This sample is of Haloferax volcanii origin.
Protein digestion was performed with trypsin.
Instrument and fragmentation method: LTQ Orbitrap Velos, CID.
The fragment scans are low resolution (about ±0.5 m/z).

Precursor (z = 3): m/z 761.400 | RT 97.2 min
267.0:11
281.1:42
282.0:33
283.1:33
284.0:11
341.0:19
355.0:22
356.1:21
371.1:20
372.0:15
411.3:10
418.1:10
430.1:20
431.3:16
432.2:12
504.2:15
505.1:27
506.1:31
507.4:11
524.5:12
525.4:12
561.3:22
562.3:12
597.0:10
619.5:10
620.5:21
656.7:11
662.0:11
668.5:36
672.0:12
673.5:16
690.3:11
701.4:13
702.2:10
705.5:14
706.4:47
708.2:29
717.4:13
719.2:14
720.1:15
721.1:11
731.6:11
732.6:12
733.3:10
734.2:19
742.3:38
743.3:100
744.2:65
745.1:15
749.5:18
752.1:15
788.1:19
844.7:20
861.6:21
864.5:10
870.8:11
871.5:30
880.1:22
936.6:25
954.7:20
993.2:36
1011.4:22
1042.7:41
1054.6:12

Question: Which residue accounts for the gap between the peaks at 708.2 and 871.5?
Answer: Gap of 163.3 observed, consistent with residue mass 163.1 for tyrosine (Y).

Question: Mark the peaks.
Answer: 706.4 (b13²⁺); 1042.7 (y17²⁺); 993.2 (y16²⁺); 871.5 (y6); 708.2 (y5); 936.6 (y15²⁺); 880.1 (y14²⁺); 1011.4 (b17²⁺); 561.3 (y4); 861.6 (b15²⁺); 844.7 (y13²⁺); 954.7 (b16²⁺); 788.1 (b14²⁺); 524.5 (b5); 1054.6 (b18²⁺ or y8-NH3); 672.0 (y10²⁺); 690.3 (y5-H2O); 411.3 (b4)

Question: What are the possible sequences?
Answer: VVVLLAEDTRDEAYFWISR (99%)

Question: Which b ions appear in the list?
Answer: b4, b5, b13, b14, b15, b16 and b17.

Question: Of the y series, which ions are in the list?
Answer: y4, y5, y6, y10, y13, y14, y15, y16 and y17.

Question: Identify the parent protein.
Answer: DEAD/DEAH box helicase (JK351_06565, A0A8T5C9U4), residues 477 to 495 (not unique: other genes encoding it, 2).

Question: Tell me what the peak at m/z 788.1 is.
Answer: Identity of m/z 788.1: b14²⁺ - the first 14 residues (VVVLLAEDTRDEAY), charge 2+.